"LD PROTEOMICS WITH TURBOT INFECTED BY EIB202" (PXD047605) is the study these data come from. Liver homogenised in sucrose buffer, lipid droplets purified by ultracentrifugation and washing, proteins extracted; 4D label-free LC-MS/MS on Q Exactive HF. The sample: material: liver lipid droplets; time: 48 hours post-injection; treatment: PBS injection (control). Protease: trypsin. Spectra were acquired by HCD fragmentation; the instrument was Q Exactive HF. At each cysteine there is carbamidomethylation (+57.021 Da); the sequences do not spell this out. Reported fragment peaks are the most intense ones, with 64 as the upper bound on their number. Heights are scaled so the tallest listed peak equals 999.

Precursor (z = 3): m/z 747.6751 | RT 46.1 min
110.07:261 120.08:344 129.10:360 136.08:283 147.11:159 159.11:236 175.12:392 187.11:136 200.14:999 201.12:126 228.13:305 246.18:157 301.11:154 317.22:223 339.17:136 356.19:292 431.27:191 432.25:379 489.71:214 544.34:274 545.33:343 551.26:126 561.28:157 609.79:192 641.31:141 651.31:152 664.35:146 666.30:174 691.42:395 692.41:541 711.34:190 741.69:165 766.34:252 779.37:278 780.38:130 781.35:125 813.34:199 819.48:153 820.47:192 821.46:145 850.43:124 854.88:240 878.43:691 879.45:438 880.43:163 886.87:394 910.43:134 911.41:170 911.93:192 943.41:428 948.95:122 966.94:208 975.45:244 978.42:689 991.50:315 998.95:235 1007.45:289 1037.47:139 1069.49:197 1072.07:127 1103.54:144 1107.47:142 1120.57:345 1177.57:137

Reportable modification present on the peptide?
Yes. The peptide carries the following: oxidation on M6.

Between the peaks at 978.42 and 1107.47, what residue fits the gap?
The gap comes to 129.05. The residue that fits is glutamate (E), residue mass 129.04.

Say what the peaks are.
- 175.12: y1
- 651.31: y5
- 766.34: y6
- 978.42: y8
- 489.71: y8^2
- 1107.47: y9
- 813.34: y13^2
- 886.87: y14^2
- 943.41: y15^2
- 1007.45: y16^2
- 228.13: b2
- 356.19: b3
- 666.30: y11-H2O^2
- 854.88: y14-CH4SO^2
- 911.41: y15-CH4SO^2
- 975.45: y16-CH4SO^2
- 998.95: y16-NH3^2
- 339.17: b3-NH3
- 200.14: a2
- 120.08: immonium F

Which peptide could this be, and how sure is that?
NLQLFM[+15.9949]ENKEPDDDVFDR
Estimated probability: 99%
Other contenders: none

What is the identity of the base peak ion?
m/z 200.14 corresponds to a2, i.e. the first 2 residues (NL), charge 1+, minus CO.

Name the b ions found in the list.
b2 and b3.